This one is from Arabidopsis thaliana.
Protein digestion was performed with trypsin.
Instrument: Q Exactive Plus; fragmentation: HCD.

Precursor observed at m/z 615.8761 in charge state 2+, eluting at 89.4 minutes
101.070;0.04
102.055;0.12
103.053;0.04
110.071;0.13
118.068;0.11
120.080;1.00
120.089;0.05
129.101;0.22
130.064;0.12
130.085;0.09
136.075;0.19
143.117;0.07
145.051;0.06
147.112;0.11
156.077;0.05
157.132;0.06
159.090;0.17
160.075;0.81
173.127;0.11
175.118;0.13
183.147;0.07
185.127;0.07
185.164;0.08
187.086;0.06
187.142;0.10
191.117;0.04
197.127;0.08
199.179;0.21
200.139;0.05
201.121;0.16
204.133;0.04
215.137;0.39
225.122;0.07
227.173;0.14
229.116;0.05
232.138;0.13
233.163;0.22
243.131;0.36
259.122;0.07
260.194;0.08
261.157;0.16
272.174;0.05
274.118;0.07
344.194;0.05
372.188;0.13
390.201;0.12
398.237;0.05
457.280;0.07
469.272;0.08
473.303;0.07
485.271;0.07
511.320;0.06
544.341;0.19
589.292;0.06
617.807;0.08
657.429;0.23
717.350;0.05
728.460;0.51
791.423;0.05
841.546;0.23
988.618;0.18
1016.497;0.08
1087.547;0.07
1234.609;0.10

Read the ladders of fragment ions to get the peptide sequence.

With a charge of 2+, the precursor at m/z 615.8761 amounts to 1229.738 Da as a neutral molecule.

The y ladder begins at 19.018 (water plus a proton) and is read from the C-terminus:
y1 147.112: +128.094 = K
y2 260.194: +113.082 = L/I
y4 473.303: +213.109 = a gap, perhaps G + R, or N + V
y5 544.341: +71.038 = A
y6 657.429: +113.088 = L/I
y7 728.460: +71.031 = A
y8 841.546: +113.086 = L/I
y9 988.618: +147.072 = F
MH+ - last y ion: 242.13 = a gap, perhaps E + L/I, or K + N

b ladder as read from the N-terminus, with a proton (1.007) as the base:
b2 243.131: +242.124 = a gap, perhaps E + L/I, or K + N
b3 390.201: +147.070 = F

That gives [242.124]FLALA[213.109]LK; these steps do not settle the rest. Read L as L or I.

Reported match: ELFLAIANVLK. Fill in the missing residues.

- EL: calculated 242.127, observed 242.124
- NV: calculated 213.111, observed 213.109
The whole peptide comes to 1229.738 Da, against 1229.738 measured.

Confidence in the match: 99%
Interpreted peaks: a1 (102.055), immonium F (120.080), y1-H2O (129.101), y1-NH3 (130.085), y1 (147.112), internal LA-CO (157.132), internal LA (185.127), a2 (215.137), b2-H2O (225.122), internal LF-CO (233.163), b2 (243.131), y2 (260.194), internal LF (261.157), b3-H2O (372.188), b3 (390.201), internal IANV (398.237), y4 (473.303), b4-H2O (485.271), y5 (544.341), y6 (657.429), y7 (728.460), y8 (841.546), y9 (988.618)